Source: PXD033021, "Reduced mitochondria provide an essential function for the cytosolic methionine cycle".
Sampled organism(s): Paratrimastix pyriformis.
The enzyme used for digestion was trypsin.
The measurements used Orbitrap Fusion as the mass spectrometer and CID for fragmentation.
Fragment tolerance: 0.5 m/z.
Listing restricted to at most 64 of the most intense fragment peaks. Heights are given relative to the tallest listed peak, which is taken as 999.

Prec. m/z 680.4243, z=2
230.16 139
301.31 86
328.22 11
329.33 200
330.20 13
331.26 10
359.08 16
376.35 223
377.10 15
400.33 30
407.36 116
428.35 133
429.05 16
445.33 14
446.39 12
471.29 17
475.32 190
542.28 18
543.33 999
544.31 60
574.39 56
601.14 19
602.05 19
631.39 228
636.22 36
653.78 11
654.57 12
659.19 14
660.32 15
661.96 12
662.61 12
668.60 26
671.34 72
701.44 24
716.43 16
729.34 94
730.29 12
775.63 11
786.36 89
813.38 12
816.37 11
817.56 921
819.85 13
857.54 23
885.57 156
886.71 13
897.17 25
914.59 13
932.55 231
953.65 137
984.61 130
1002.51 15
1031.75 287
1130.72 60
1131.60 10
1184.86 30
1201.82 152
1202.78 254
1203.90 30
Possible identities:
#1 [+229.1629]-VVDWGVVK[+229.1629] - almost certain, 99%
Molecular formula: C59[13C]8H108N12[15N]2O15
Calculated monoisotopic mass: 1358.8328 Da
Precursor mass error: +0.9 ppm
Intensity explained: 76%
Backbone bonds with an ion: 7 of 7
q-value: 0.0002
Source protein: Hydrogenase maturase HydE (PAPYR_4383, M4QSW6)
Protein's organism: Paratrimastix pyriformis
Measured neutral mass: 1358.834 Da
Annotated peaks: 376.35 y1; 475.32 y2; 574.39 y3; 631.39 y4; 817.56 y5; 932.55 y6; 1031.75 y7; 329.33 b1; 428.35 b2; 543.33 b3; 729.34 b4; 786.36 b5; 885.57 b6; 984.61 b7; 301.31 a1; 400.33 a2; 701.44 a4; 857.54 a6; 671.34 precursor-H2O²⁺; 544.31 b3+i; 730.29 b4+i; 886.71 b6+i